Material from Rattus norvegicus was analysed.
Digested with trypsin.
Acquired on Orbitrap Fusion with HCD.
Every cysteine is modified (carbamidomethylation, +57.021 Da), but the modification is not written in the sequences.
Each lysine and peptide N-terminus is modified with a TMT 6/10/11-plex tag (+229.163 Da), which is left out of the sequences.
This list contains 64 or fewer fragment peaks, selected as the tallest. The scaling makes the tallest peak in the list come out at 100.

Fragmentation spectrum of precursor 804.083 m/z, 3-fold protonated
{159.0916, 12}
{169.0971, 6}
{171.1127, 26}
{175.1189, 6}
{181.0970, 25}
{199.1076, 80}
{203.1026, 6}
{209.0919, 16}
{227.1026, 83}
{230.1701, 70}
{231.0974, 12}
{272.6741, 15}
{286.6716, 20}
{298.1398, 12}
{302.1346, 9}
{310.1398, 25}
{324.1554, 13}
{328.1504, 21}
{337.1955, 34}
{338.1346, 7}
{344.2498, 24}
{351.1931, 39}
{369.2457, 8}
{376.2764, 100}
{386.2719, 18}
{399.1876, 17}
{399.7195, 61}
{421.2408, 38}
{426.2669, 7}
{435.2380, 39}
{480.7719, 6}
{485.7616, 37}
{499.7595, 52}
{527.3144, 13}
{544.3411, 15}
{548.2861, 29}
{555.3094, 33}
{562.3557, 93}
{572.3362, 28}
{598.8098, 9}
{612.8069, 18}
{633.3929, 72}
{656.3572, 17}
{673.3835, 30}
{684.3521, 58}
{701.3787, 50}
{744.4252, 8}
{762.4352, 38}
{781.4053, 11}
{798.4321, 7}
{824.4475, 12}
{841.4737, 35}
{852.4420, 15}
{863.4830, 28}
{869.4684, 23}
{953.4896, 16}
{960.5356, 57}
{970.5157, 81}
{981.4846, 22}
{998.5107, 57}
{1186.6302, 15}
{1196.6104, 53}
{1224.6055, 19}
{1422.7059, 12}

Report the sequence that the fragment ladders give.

The precursor sits at m/z 804.083 with charge 3+, so the neutral mass is 2409.227 Da.

We read the y series from the C-terminus, starting from water plus a proton (19.018):
y1 376.2764: +357.2586 = K(+229.16)
y2 562.3557: +186.0793 = W
y3 633.3929: +71.0372 = A
y4 762.4352: +129.0423 = E
y5 863.4830: +101.0478 = T
y6 960.5356: +97.0526 = P
y8 1186.6302: +226.0946 = perhaps E + P (order unknown)
Delta mass, final y ion to intact peptide (MH+): 1223.60 = a gap, not read here

Take a proton (1.007) as the start and read the b series from the N-terminus:
b1 386.2719: +385.2646 = R with the terminal +229.16
b(n) 572.3362: +186.0643 = perhaps W, or A + D, or E + G (order unknown)
b(n) 701.3787: +129.0425 = E
b(n) 798.4321: +97.0534 = P
b(n) 869.4684: +71.0363 = A
b(n) 998.5107: +129.0423 = E
b(n) 1224.6055: +226.0948 = perhaps E + P (order unknown)

What the steps support is R<186.0643>EPAE<226.0948><226.0946>PTEAWK; they leave the rest open.

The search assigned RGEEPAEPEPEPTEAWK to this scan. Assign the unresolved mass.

- GE: calculated 186.064, observed 186.0643
- PE: calculated 226.095, observed 226.0948
- PE: calculated 226.095, observed 226.0946
Calculated mass 2409.222 Da; observed 2409.227 Da.

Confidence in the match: 0.99
Ion assignments: 376.2764 (y1), 562.3557 (y2), 227.1026 (EP internal), 970.5157 (a7), 199.1076 (PT internal), 633.3929 (y3), 230.1701 (tag ion), 399.7195 (b5(2+)), 684.3521 (b4-NH3), 960.5356 (y6), 998.5107 (b7), 1196.6104 (a9), 499.7595 (b7(2+)), 701.3787 (b4), 351.1931 (b4(2+)), 435.2380 (b6(2+)), 762.4352 (y4), 841.4737 (a6), 555.3094 (b3-NH3), 673.3835 (a4), 548.2861 (b8(2+)), 863.4830 (y5), 572.3362 (b3), 171.1127 (PT-CO internal), 310.1398 (EPT-H2O internal), 181.0970 (PT-H2O internal), 869.4684 (b6), 981.4846 (b7-NH3), 328.1504 (EPT internal), 286.6716 (b3(2+)), 1224.6055 (b9), 386.2719 (b1), 612.8069 (b9(2+)), 399.1876 (PTEA internal), 209.0919 (EP-H2O internal), 852.4420 (b6-NH3), 544.3411 (a3), 1186.6302 (y8), 324.1554 (PEP internal), 159.0916 (imm(W)), 298.1398 (EPA internal), 231.0974 (TE internal), 781.4053 (b5-NH3), 302.1346 (TEA internal), 744.4252 (y4-H2O), 426.2669 (b2-NH3), 798.4321 (b5), 203.1026 (TE-CO internal), 480.7719 (y6(2+)), 169.0971 (PA internal)